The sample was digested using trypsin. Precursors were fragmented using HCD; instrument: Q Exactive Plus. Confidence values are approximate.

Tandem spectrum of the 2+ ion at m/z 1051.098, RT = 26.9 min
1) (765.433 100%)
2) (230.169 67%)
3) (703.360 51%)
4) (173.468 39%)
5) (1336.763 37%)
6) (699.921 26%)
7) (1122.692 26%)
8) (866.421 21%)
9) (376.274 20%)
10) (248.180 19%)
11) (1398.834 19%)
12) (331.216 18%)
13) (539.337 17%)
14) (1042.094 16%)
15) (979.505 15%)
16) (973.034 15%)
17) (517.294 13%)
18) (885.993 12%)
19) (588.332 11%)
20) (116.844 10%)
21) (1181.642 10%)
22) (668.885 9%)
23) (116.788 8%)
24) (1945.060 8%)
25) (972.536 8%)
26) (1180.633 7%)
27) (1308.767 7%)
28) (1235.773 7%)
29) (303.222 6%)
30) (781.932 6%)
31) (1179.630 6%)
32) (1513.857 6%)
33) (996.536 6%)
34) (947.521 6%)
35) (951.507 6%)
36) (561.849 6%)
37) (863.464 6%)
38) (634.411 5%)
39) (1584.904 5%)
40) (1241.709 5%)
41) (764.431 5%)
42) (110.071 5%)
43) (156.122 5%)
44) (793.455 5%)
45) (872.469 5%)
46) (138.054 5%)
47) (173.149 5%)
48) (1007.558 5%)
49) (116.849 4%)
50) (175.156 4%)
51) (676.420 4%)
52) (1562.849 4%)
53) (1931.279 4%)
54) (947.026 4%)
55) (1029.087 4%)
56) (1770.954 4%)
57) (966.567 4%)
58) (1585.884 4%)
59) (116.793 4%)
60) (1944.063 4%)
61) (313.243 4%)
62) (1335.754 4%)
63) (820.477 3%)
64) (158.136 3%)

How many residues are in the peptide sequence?
The peptide is 11 residues long.

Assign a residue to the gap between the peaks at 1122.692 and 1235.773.
A difference of 113.081 is observed; it matches leucine or isoleucine (L/I), residue mass 113.084.

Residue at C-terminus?
K = lysine.

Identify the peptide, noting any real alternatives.
1) [TMT6plex]-TWADYLK[TMT6plex]PEYK[TMT6plex] | confident

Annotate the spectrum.
765.433 → y4
230.169 → whole tag
703.360 → b4
1336.763 → b7
699.921 → y7(2+)
1122.692 → y5
866.421 → b5
376.274 → y1
1398.834 → y7
331.216 → b1
539.337 → y2
1042.094 → parent-H2O(2+)
979.505 → b6
517.294 → b2
885.993 → y10(2+)
588.332 → b3
668.885 → b7(2+)
1308.767 → a7
1235.773 → y6
303.222 → a1
781.932 → b9(2+)
1513.857 → y8
951.507 → a6
561.849 → y5(2+)
863.464 → b10(2+)
634.411 → int YLK[TMT6plex]
1584.904 → y9
1562.849 → b9

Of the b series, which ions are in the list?
b1, b2, b3, b4, b5, b6, b7, b9 and b10.

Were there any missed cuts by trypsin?
None present.